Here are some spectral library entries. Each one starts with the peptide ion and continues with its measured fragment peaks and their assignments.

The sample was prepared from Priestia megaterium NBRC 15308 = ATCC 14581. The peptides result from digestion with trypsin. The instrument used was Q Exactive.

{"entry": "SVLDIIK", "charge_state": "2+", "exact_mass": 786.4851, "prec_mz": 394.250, "mz": [60.045, 67.157, 72.081, 84.081, 86.097, 87.056, 114.092, 129.102, 130.086, 147.113, 159.113, 187.107, 199.181, 201.123, 229.118, 260.197, 342.201, 488.307], "intensity": [5, 4, 12, 2, 20, 10, 13, 3, 2, 3, 100, 10, 1, 1, 2, 1, 2, 1], "assignment": ["a1", "", "Imm-V", "Imm-K-NH3", "Imm-L/I", "", "", "y1-H2O", "y1-NH3", "y1", "a2", "b2", "", "int LD-CO", "int LD", "y2", "int LDI", "y4"]}
Certainty: 95%

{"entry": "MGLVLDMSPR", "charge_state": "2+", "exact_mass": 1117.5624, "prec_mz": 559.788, "mz": [84.081, 86.097, 87.056, 104.053, 110.071, 120.081, 129.102, 130.065, 130.086, 136.076, 143.081, 147.113, 161.074, 171.112, 175.119, 185.165, 189.069, 202.083, 204.135, 213.160, 219.080, 234.145, 240.134, 255.145, 268.129, 270.181, 272.172, 274.158, 291.166, 302.153, 353.218, 359.203, 373.227, 381.213, 472.235, 490.243, 605.269, 638.283, 718.358, 817.420], "intensity": [8, 100, 3, 14, 3, 5, 10, 2, 4, 5, 2, 6, 4, 2, 5, 13, 28, 3, 3, 6, 2, 3, 3, 5, 3, 3, 4, 3, 8, 28, 13, 2, 3, 4, 2, 18, 5, 11, 6, 3], "assignment": ["", "Imm-L/I", "", "Imm-M", "", "", "", "", "", "", "", "", "a2", "int GL", "y1", "int LV-CO", "b2", "", "", "int LV", "int MS", "", "", "y2-NH3", "", "int GLV", "y2", "a3", "", "b3", "", "y3", "", "", "y4-H2O", "y4", "y5", "", "y6", "y7"]}
Certainty: 99%

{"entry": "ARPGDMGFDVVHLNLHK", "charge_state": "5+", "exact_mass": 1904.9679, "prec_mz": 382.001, "mz": [141.101, 147.112, 152.070, 156.077, 169.097, 171.077, 175.119, 177.102, 187.108, 198.124, 199.180, 203.130, 205.097, 211.119, 215.102, 228.146, 230.151, 237.135, 246.952, 251.150, 266.161, 270.108, 276.649, 284.171, 347.183, 365.194, 425.262, 430.754, 473.252, 478.276, 497.246, 511.300, 522.279, 537.246, 537.808, 564.317, 624.386, 761.440, 791.444, 1510.381], "intensity": [7, 23, 9, 11, 16, 8, 9, 82, 56, 7, 16, 8, 8, 100, 16, 33, 8, 14, 9, 23, 19, 46, 16, 8, 11, 9, 12, 7, 9, 15, 100, 7, 16, 7, 8, 16, 16, 57, 7, 8], "assignment": ["", "y1", "", "", "", "", "", "int GF-CO", "int DV-CO", "", "", "", "int GF", "b2-NH3", "int DV", "b2", "", "int VH", "", "int HL", "y2-H2O", "int PGD", "", "y2", "", "b4-NH3", "", "y7²⁺", "", "int HLNL", "b5", "y4", "", "", "y9²⁺", "", "y5", "y6", "", ""]}
Certainty: 99%

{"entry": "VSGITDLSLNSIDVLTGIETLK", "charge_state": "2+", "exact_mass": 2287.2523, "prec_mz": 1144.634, "mz": [169.096, 171.113, 173.129, 201.124, 217.081, 226.119, 244.129, 258.145, 260.197, 298.140, 329.218, 330.166, 341.182, 343.123, 359.192, 361.244, 398.225, 408.224, 424.181, 438.200, 456.211, 472.278, 474.220, 490.287, 537.266, 555.284, 569.292, 573.285, 599.336, 660.394, 761.441, 874.521, 875.536, 973.589, 1088.616, 1288.736, 1402.781, 1515.843, 1602.891, 1603.910], "intensity": [19, 21, 17, 23, 24, 64, 21, 20, 18, 32, 35, 26, 22, 18, 20, 57, 21, 17, 20, 23, 60, 25, 24, 43, 23, 23, 19, 22, 21, 57, 100, 60, 17, 36, 61, 25, 63, 26, 22, 29], "assignment": ["b2-H2O", "int GI", "int LS-CO", "int LS", "int TD", "b3-H2O", "b3", "int SGI", "y2", "", "", "int ITD", "", "", "int SGIT", "y3", "", "", "", "", "", "y4-H2O", "", "y4", "", "b6-H2O", "", "b6", "", "y6", "y7", "y8", "", "y9", "y10", "y12", "y13", "y14", "y15", ""]}
Certainty: 99%

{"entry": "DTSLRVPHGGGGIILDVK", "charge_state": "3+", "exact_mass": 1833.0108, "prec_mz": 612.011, "mz": [129.102, 130.086, 136.075, 136.087, 144.066, 147.113, 175.119, 189.087, 192.014, 199.072, 199.181, 217.081, 228.171, 246.181, 285.009, 287.008, 299.061, 314.181, 338.181, 355.068, 357.067, 361.207, 498.306, 510.275, 510.770, 552.819, 573.299, 583.393, 644.369, 672.365, 860.472, 878.486, 906.477, 1077.542, 1106.568, 1134.564, 1201.644, 1219.651, 1247.648, 1360.738], "intensity": [48, 28, 6, 5, 10, 40, 5, 11, 5, 6, 5, 5, 6, 40, 11, 5, 8, 9, 9, 31, 28, 6, 8, 10, 6, 7, 30, 15, 12, 30, 11, 21, 23, 15, 12, 100, 6, 56, 32, 9], "assignment": ["y1-H2O", "y1-NH3", "", "", "", "y1", "", "a2", "", "b2-H2O", "", "b2", "y2-H2O", "y2", "", "", "", "", "", "", "", "y3", "", "", "", "", "b5", "", "a6", "b6", "", "a8", "b8", "b11", "a12", "b12", "", "a13", "b13", "b14"]}
Certainty: 99%